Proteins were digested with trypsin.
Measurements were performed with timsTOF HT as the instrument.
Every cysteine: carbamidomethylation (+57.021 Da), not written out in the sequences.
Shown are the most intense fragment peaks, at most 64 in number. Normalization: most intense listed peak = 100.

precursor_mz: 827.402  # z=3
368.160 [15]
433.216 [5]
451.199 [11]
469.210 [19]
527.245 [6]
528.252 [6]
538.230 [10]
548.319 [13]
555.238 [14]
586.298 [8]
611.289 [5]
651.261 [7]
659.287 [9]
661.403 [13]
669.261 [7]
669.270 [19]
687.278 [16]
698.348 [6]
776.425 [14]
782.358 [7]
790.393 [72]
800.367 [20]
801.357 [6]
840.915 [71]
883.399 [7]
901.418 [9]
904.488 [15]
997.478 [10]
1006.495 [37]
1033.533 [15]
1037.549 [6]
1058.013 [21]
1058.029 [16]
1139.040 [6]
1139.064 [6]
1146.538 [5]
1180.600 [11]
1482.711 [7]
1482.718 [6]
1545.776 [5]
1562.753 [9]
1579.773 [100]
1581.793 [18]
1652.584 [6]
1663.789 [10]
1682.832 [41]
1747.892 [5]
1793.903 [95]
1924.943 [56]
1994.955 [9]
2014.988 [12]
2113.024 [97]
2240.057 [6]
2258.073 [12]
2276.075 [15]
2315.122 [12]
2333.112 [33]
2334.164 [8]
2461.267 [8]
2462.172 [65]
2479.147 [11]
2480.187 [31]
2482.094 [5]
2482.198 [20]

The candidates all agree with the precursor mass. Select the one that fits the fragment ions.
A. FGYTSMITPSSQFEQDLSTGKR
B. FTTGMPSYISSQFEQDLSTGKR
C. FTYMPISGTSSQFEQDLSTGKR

A.

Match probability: 99%
Fragment assignments: 1579.773 (y(14)); 2113.024 (y(19)); 1793.903 (y(16)); 790.393 (y(14)++); 840.915 (y(15)++); 1924.943 (y(17)); 1006.495 (y(18)++); 2333.112 (y(21)); 2480.187 (prec); 800.367 (b(7)); 669.270 (b(6)-H2O); 469.210 (b(4)); 687.278 (b(6)); 1033.533 (y(9)); 904.488 (y(8)); 2276.075 (y(20)); 368.160 (b(3)); 776.425 (y(7)); 548.319 (y(5)); 661.403 (y(6)); 2258.073 (y(20)-H2O); 2315.122 (y(21)-H2O); 1180.600 (y(10)); 451.199 (b(4)-H2O); 1663.789 (y(15)-NH3); 538.230 (b(5)-H2O); 997.478 (y(18)-H2O++); 1994.955 (y(18)-NH3); 1562.753 (y(14)-NH3); 659.287 (a(6)); 901.418 (b(8)); 782.358 (b(7)-H2O); 883.399 (b(8)-H2O); 1482.718 (y(13)); 698.348 (y(12)++)